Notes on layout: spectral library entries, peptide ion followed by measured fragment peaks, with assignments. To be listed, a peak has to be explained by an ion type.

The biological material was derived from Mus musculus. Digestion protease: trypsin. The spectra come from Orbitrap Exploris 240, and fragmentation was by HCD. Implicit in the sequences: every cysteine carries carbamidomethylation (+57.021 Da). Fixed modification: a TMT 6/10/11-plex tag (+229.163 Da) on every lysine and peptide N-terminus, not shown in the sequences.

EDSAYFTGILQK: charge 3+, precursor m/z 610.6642
120.079 70 imm(F)
136.074 38 imm(Y)
143.116 7 internal GI-CO
159.074 2 internal SA
171.110 2 internal GI
230.166 20 tag ion
231.109 9 internal FT-H2O
242.146 2 internal LQ
244.153 6 y2-NH3^2
249.119 2 internal FT
252.667 2 y2^2
272.156 2 internal TGI
359.207 3 b1
376.270 50 y1
474.232 14 b2
486.317 6 y2-H2O
487.300 20 y2-NH3
504.326 64 y2
533.269 3 a3
543.251 3 b3-H2O
561.263 20 b3
600.382 2 y3-NH3
604.304 18 a4
614.289 5 b4-H2O
617.409 59 y3
632.299 88 b4
730.490 6 y4
767.364 24 a5
777.350 2 b5-H2O
787.511 13 y5
795.358 100 b5
888.556 6 y6
914.431 8 a6
942.425 22 b6
1015.479 2 a7
1025.460 5 b7-H2O
1043.470 10 b7
1072.494 2 a8
1082.481 9 b8-H2O
1100.490 32 b8
1185.575 2 a9
1213.573 2 b9
Estimated probability: 99%

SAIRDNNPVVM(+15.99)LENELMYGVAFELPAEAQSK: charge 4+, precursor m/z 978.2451
120.079 17 imm(F)
136.074 24 imm(Y)
169.095 11 internal PA
191.115 9 internal AF-CO
219.109 10 internal AF
221.089 5 internal YG
230.166 11 tag ion
244.089 10 internal EN
277.114 6 internal FE
298.135 9 internal PAE
352.127 7 internal MYG
357.171 6 internal LEN
369.170 6 internal PAEA
376.270 11 y1
463.300 27 y2
480.263 11 y7^2
500.765 9 b7^2
591.357 20 y3
598.824 21 b9^2
648.356 34 b10^2
662.392 26 y4
721.872 27 b11^2
772.439 7 b5
778.414 17 b12^2
791.433 15 y5
842.933 35 b13^2
862.471 10 y6
899.954 18 b14^2
959.519 100 y7
964.473 53 b15^2
964.975 75 b15^2+i
1000.522 6 b7
1012.508 11 b16-NH3^2
1021.016 32 b16^2
1072.602 14 y8
1086.536 12 b17^2
1087.036 25 b17^2+i
1201.642 8 y9
1295.697 10 b10
1348.709 6 y10
1419.749 5 y11
Estimated probability: 99%